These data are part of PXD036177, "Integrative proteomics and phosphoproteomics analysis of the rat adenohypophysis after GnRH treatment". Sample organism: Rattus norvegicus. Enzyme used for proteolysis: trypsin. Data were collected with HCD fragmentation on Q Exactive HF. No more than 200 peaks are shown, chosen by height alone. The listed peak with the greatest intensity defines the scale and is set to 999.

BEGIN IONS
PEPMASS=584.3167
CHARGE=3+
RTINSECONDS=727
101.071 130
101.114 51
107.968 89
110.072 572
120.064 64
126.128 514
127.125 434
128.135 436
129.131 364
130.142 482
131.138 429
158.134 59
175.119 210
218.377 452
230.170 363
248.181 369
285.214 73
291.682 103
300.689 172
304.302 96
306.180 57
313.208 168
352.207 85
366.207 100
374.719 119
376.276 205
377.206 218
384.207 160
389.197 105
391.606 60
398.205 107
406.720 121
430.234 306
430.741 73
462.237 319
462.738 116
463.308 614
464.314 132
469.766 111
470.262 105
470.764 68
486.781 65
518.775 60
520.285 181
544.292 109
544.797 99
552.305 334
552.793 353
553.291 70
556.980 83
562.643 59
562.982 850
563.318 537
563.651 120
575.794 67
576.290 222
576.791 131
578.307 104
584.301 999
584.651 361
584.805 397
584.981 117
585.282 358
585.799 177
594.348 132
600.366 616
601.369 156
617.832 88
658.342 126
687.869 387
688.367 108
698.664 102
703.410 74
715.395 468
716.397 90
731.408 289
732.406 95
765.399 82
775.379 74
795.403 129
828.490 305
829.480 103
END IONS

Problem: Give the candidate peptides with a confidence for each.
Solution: [TMT6plex]-M[Oxidation]PPSHQLDHSK[TMT6plex] (confidence 0.99)

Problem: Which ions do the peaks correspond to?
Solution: 376.276 y1, 463.308 y2, 600.366 y3, 300.689 y3^2, 715.395 y4, 687.869 y10^2, 377.206 b1, 658.342 b4, 795.403 b5, 398.205 b5^2, 462.237 b6^2, 518.775 b7^2, 576.290 b8^2, 291.682 y3-H2O^2, 469.766 y6-H2O^2, 470.262 y6-NH3^2, 594.348 b4-CH4SO, 731.408 b5-CH4SO, 389.197 b5-H2O^2, 562.982 parent-CH4SO^3, 578.307 parent-H2O^3, 101.071 imm. Q, 110.072 imm. H, 230.170 whole tag, 126.128 tag reporter, 127.125 tag reporter, 128.135 tag reporter, 129.131 tag reporter, 130.142 tag reporter, 131.138 tag reporter, 462.738 b6^2 iso1, 464.314 y2 iso1, 470.764 y6-NH3^2 iso1, 563.318 parent-CH4SO^3 iso1, 563.651 parent-CH4SO^3 iso2, 576.791 b8^2 iso1, 601.369 y3 iso1, 688.367 y10^2 iso1, 716.397 y4 iso1, 732.406 b5-CH4SO iso1

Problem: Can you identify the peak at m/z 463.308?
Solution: The annotation at m/z 463.308 is y2, which stands for the last 2 residues (SK), charge 1+.